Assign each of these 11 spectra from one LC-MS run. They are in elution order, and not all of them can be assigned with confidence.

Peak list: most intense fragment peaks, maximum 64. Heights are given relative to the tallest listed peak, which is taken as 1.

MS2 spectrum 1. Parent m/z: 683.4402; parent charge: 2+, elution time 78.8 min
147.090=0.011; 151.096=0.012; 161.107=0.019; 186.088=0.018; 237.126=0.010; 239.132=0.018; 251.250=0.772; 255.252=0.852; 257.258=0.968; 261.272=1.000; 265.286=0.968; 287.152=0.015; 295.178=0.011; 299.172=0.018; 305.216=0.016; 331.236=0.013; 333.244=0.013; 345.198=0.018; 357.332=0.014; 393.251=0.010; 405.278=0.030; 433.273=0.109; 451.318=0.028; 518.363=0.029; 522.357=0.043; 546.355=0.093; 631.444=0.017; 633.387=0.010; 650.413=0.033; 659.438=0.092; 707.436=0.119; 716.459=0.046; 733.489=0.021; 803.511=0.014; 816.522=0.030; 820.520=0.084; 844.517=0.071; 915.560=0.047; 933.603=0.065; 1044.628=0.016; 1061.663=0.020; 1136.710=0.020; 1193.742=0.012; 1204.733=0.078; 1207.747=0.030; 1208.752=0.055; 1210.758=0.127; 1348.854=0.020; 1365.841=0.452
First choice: (tmtpro)-QILGQAK(tmtpro) (highly likely, 90%)
Elemental formula: C49[13C]14H110N12[15N]4O16
Monoisotopic mass: 1364.8637 Da
Protein's organism: Cricetulus griseus
Peak assignments: 305.216 cleaved tag, 405.278 a1, 433.273 b1, 451.318 y1, 518.363 a2, 522.357 y2, 546.355 b2, 631.444 a3, 633.387 y3-17, 650.413 y3, 659.438 b3, 707.436 y4, 716.459 b4, 816.522 a5, 820.520 y5, 844.517 b5, 915.560 b6, 933.603 y6

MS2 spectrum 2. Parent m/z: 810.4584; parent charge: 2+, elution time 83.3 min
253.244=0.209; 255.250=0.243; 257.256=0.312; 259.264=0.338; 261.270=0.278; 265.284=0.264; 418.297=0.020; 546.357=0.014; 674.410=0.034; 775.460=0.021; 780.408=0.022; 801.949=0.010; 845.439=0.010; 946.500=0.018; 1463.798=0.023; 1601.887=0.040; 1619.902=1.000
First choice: (tmtpro)-LQQTSC(cam)FK(tmtpro) (highly likely, 90%)
Elemental formula: C59[13C]14H120N14[15N]4O20S
Monoisotopic mass: 1618.8998 Da
Peak assignments: 418.297 b1, 546.357 b2, 674.410 b3, 775.460 b4, 801.949 p-17^2, 845.439 y4, 946.500 y5, 1619.902 p

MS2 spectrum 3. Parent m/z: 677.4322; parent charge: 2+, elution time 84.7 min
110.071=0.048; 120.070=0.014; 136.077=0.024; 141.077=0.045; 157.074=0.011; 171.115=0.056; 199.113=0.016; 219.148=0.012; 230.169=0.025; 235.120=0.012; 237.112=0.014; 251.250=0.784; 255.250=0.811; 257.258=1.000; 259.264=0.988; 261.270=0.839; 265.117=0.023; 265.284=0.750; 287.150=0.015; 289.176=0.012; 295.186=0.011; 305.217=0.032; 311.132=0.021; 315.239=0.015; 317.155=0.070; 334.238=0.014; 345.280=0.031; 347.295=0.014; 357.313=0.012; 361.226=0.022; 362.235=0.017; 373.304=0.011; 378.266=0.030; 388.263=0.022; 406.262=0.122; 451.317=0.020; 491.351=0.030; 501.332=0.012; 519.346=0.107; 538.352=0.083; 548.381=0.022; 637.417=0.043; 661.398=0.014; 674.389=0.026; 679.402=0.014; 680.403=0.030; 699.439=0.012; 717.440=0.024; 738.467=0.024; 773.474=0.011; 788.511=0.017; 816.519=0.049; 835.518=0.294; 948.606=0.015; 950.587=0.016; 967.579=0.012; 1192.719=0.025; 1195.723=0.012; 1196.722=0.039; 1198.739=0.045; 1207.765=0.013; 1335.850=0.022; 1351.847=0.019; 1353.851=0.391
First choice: (tmtpro)-TIPTVSK(tmtpro) (highly likely, 90%)
Elemental formula: C49[13C]14H110N10[15N]4O17
Monoisotopic mass: 1352.8524 Da
Peak assignments: 361.226 y4-17^2, 378.266 a1, 406.262 b1, 451.317 y1, 491.351 a2, 501.332 b2-18, 519.346 b2, 538.352 y2, 637.417 y3, 699.439 b4-18, 717.440 b4, 738.467 y4, 816.519 b5, 835.518 y5, 948.606 y6, 1353.851 p

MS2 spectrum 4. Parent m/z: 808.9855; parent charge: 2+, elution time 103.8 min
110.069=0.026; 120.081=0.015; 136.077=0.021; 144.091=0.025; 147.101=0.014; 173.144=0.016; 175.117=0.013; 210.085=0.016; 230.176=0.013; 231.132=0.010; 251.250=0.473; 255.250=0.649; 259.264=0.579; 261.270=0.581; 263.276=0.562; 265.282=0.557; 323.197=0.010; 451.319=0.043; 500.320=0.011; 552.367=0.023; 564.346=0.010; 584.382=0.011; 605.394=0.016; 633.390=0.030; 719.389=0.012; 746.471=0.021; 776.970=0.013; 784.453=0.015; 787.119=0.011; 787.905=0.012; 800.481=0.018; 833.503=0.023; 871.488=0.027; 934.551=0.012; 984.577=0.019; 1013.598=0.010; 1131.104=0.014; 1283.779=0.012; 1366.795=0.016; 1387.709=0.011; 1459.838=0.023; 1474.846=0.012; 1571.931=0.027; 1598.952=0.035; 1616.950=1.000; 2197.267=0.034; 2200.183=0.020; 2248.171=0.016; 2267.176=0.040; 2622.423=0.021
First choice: (tmtpro)-SQLLSTMTK(tmtpro) (highly likely, 90%)
Elemental formula: C58[13C]14H127N13[15N]4O21S
Monoisotopic mass: 1615.9464 Da
Protein's organism: Cricetulus griseus
Peak assignments: 451.319 y1, 552.367 y2, 605.394 a3, 633.390 b3, 746.471 b4, 784.453 y4, 833.503 b5, 871.488 y5, 934.551 b6, 984.577 y6, 1616.950 p

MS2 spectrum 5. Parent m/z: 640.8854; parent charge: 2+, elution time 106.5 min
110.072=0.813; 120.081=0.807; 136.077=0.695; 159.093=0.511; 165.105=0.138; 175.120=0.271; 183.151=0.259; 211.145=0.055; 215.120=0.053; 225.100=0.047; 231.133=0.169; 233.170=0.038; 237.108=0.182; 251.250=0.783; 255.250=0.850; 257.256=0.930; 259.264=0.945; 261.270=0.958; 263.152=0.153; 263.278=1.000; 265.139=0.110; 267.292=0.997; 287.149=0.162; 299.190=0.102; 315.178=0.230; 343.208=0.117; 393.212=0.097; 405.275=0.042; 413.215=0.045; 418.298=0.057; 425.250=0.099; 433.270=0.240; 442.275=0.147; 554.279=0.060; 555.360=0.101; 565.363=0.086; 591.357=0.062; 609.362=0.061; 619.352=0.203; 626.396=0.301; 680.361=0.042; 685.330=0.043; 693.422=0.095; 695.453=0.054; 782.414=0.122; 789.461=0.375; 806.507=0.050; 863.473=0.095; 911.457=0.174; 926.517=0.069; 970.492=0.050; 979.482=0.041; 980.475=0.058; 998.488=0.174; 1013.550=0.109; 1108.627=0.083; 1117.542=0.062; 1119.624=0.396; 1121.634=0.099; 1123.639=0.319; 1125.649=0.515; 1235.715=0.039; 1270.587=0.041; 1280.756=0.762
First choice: (tmtpro)-LFQLTQAR (highly likely, 90%)
Elemental formula: C52[13C]7H98N14[15N]2O15
Monoisotopic mass: 1279.7573 Da
Peak assignments: 120.081 immonium F, 175.120 y1, 418.298 b1, 565.363 b2, 693.422 b3, 806.507 b4, 863.473 y7, 1280.756 p

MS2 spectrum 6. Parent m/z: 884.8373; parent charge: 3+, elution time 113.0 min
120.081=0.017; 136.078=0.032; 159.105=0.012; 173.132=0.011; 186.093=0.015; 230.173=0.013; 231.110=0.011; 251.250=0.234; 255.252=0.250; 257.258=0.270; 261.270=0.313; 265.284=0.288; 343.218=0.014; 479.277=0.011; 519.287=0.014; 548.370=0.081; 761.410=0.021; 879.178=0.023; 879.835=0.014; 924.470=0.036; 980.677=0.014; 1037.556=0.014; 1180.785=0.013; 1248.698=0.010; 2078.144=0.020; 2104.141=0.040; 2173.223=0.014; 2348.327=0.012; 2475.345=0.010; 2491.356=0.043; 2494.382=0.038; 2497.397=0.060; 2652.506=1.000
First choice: (tmtpro)-SSPGQYIQC(cam)FTVK(tmtpro)PK(tmtpro) (highly likely, 90%)
Elemental formula: C102[13C]21H197N23[15N]6O32S
Monoisotopic mass: 2651.4927 Da
Peak assignments: 120.081 immonium F, 136.078 immonium Y, 479.277 b2, 548.370 y2, 761.410 b5, 924.470 b6, 980.677 y3, 1037.556 b7, 1180.785 y5, 2652.506 p

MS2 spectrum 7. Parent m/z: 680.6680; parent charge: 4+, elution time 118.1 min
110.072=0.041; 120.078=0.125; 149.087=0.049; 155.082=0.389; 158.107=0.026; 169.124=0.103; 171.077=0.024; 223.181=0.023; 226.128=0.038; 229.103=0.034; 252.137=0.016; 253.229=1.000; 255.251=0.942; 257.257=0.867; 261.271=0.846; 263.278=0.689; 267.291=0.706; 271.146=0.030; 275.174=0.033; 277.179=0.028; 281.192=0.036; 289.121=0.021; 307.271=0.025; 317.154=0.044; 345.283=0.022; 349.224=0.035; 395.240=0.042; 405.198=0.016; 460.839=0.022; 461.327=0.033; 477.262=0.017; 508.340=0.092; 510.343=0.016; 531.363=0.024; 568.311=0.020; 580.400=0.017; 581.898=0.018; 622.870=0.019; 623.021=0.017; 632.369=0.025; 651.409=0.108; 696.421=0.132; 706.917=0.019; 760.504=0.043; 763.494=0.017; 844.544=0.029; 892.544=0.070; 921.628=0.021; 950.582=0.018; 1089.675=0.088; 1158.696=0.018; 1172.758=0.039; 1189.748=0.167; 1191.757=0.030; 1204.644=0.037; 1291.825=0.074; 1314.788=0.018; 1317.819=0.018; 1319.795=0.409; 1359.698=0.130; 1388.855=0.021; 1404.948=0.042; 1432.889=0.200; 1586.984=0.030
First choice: (tmtpro)-K(tmtpro)ALPATEIPGALGPVTSGK(tmtpro) (highly likely, 90%)
Elemental formula: C105[13C]21H214N24[15N]6O34
Monoisotopic mass: 2718.6465 Da
Protein's organism: Cricetulus griseus
Peak assignments: 461.327 b3^2, 508.340 y2, 651.409 b7-18^2, 696.421 y4, 892.544 y6, 921.628 b3, 1172.758 b6-18, 1291.825 a7, 1319.795 b7, 1432.889 b8, 1586.984 b10

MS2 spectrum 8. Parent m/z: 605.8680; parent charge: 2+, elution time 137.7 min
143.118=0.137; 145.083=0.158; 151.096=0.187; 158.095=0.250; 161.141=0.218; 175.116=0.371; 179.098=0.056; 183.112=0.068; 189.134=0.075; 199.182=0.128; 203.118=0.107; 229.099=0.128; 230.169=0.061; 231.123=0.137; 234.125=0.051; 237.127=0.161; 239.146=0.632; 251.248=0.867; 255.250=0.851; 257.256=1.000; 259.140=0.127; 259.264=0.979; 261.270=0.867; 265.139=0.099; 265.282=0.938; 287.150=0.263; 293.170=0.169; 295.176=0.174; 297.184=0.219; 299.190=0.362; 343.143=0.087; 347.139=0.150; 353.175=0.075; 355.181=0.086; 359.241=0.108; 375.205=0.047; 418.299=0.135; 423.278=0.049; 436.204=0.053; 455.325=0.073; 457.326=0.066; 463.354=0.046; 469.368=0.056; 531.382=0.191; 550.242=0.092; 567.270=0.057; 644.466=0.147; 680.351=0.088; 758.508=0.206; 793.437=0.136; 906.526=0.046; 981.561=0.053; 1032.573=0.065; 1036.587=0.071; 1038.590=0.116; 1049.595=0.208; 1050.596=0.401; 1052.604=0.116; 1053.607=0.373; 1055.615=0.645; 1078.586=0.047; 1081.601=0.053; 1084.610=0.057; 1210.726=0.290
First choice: (tmtpro)-IILNFMR (highly likely, 90%)
Elemental formula: C50[13C]7H96N12[15N]2O12S
Monoisotopic mass: 1209.7228 Da
Peak assignments: 175.116 y1, 418.299 b1, 436.204 y3-17, 531.382 b2, 550.242 y4-17, 567.270 y4, 644.466 b3, 680.351 y5, 758.508 b4, 793.437 y6, 1210.726 p

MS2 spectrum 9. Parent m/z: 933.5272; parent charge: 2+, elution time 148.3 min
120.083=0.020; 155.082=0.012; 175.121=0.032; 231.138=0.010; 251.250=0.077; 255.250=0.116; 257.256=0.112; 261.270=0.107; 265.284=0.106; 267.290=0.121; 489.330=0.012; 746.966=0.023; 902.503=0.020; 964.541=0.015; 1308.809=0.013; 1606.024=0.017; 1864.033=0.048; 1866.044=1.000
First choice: (tmtpro)-ALMTGSVPGFVDVIR (about even, 60%)
Peak assignments: 120.083 immonium F, 175.121 y1, 489.330 b2, 902.503 y8, 964.541 b7, 1866.044 p

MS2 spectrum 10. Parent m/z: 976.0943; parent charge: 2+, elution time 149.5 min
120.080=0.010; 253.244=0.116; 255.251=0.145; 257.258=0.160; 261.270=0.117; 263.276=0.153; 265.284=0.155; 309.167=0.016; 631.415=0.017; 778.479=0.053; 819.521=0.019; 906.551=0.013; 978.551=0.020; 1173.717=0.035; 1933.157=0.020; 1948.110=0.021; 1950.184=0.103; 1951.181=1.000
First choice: (tmtpro)-VNLFPGLSPSALK(tmtpro) (highly likely, 90%)
Elemental formula: C79[13C]14H153N17[15N]4O23
Monoisotopic mass: 1950.1799 Da
Peak assignments: 120.080 immonium F, 631.415 b3, 778.479 b4, 819.521 y5, 906.551 y6, 1173.717 y9, 1951.181 p

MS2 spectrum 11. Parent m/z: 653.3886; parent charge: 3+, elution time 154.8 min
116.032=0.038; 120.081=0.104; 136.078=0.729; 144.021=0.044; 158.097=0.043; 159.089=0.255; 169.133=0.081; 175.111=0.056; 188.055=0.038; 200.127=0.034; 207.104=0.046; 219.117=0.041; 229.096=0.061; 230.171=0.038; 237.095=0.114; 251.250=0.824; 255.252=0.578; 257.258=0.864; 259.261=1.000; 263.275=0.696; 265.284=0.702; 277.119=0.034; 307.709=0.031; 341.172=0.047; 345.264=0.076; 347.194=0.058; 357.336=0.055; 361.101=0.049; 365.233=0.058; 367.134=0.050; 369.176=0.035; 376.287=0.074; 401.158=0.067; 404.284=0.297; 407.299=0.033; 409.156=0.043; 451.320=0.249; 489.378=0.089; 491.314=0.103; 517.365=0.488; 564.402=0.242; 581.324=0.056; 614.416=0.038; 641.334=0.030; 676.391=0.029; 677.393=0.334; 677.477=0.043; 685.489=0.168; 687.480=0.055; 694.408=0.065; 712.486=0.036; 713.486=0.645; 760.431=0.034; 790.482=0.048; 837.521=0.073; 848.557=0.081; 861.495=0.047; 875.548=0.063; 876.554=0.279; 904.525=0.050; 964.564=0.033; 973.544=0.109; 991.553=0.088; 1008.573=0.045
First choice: (tmtpro)-VLPVYMNC(cam)LLK(tmtpro) (almost certain, 99%)
Elemental formula: C78[13C]14H154N16[15N]4O21S2
Monoisotopic mass: 1957.1390 Da
Peak assignments: 136.078 immonium Y, 376.287 a1, 404.284 b1, 409.156 YMN internal, 451.320 y1, 489.378 a2, 517.365 b2, 564.402 y2, 614.416 b3, 677.477 y3, 685.489 a4, 713.486 b4, 837.521 y4, 848.557 a5, 876.554 b5

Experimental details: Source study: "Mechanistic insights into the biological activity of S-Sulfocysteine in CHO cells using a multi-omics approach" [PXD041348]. Material from Cricetulus griseus was analysed. Sample details: run type: fraction series; strain: CHO-K1 GS; material: cells; extract: tryptic peptides, high pH reversed-phase fraction; fraction: fraction 4. Peptides were produced with trypsin as the protease. Acquisition instrument: timsTOF Pro.